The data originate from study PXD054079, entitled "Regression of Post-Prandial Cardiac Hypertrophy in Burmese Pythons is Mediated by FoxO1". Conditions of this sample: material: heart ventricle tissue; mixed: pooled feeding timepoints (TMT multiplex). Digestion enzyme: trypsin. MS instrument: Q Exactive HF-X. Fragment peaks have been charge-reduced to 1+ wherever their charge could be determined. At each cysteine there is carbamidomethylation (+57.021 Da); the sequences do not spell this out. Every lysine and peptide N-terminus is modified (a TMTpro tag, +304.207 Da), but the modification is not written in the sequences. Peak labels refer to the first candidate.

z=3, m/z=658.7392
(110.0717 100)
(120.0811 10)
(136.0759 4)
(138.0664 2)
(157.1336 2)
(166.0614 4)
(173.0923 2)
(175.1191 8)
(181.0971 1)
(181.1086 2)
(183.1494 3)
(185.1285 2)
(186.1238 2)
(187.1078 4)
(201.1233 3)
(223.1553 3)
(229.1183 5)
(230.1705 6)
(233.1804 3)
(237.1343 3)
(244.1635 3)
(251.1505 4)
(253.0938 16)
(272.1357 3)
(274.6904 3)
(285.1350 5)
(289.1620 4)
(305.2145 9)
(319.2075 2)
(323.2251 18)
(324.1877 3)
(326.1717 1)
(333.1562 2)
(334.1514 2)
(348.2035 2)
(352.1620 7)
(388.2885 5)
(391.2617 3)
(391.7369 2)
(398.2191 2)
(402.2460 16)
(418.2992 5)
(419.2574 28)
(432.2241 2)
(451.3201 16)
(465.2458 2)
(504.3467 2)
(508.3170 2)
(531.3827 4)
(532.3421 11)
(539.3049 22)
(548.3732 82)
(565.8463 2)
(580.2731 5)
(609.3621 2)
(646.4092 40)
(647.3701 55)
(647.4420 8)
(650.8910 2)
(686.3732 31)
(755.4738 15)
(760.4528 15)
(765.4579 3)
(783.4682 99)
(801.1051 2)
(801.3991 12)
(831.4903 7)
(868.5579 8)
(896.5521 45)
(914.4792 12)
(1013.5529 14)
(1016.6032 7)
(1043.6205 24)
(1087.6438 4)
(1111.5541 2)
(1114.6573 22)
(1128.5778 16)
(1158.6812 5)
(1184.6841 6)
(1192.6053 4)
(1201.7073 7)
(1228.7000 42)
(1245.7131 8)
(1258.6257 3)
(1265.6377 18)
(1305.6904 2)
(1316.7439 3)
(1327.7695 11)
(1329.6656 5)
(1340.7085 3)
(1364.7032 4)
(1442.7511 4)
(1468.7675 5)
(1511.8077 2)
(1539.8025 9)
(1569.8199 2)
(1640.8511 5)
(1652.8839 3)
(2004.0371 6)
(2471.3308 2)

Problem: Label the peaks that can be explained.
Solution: immonium H at 110.0717, immonium F at 120.0811, internal LD-CO at 201.1233, internal HL-CO at 223.1553, internal LD at 229.1183, internal HL at 251.1505, internal DH at 253.0938, y2++ at 274.6904, intact tag at 305.2145, internal FAN at 333.1562, internal HLF at 398.2191, b1 at 418.2992, internal FANV at 432.2241, y1 at 451.3201, b2 at 531.3827, y2 at 548.3732, b3 at 646.4092, y3 at 647.4420, a4 at 755.4738, b4-H2O at 765.4579, b4 at 783.4682, a5 at 868.5579, b5 at 896.5521, b6 at 1043.6205, b7 at 1114.6573, b8 at 1228.7000, b9 at 1327.7695

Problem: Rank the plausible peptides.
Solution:
1. LLDHLFANVVPK (99%)

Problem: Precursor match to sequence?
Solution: The deviation from the calculated m/z of 658.7392 is -0.1 ppm.